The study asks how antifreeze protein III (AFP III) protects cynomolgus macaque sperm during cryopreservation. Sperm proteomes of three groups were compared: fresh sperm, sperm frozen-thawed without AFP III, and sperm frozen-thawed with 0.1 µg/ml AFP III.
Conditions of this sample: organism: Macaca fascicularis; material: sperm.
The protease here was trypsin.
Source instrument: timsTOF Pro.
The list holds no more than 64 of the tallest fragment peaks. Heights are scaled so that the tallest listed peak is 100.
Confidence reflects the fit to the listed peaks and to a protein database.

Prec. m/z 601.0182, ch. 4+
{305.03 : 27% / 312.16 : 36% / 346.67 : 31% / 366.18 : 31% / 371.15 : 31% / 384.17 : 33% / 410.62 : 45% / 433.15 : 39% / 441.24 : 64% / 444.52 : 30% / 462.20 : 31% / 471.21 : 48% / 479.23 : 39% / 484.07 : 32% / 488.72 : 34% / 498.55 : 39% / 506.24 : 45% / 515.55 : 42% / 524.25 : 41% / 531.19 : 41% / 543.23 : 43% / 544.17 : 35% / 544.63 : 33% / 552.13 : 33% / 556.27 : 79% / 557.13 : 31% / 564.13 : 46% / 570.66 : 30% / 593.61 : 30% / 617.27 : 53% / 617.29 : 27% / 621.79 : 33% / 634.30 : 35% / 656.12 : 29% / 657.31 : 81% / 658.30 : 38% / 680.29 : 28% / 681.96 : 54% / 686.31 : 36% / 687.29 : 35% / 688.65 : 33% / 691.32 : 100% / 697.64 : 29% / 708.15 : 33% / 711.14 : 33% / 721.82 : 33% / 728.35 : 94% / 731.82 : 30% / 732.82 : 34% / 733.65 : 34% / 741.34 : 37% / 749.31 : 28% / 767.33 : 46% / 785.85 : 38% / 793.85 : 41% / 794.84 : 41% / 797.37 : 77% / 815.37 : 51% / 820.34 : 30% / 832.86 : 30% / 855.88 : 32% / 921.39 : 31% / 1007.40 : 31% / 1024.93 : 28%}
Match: KGPASDTASPTGHASDTEGQGHVHG, strong, 90%
Molecular formula: C97H149N33O39
Calculated mass: 2400.0690 Da
Share of listed intensity explained: 36%
Backbone bonds with an ion: 11 of 24
Neutral mass: 2400.044 Da
Residues the ladder does not order: K1-S5, P10-G12, H13-D16, T17-E18, G21-H22, V23-G25
Assigned peaks: y3 at 312.16, y5 at 506.24, y6 at 634.30, y7 at 691.32, y9 at 921.39, y13(3+) at 444.52, y16(2+) at 793.85, b5 at 441.24, b6 at 556.27, b7 at 657.31, b8 at 728.35, b9 at 815.37, b18(2+) at 855.88, y6-NH3 at 617.27, b9-H2O at 797.37, b16-H2O(2+) at 731.82, internal-PASD at 371.15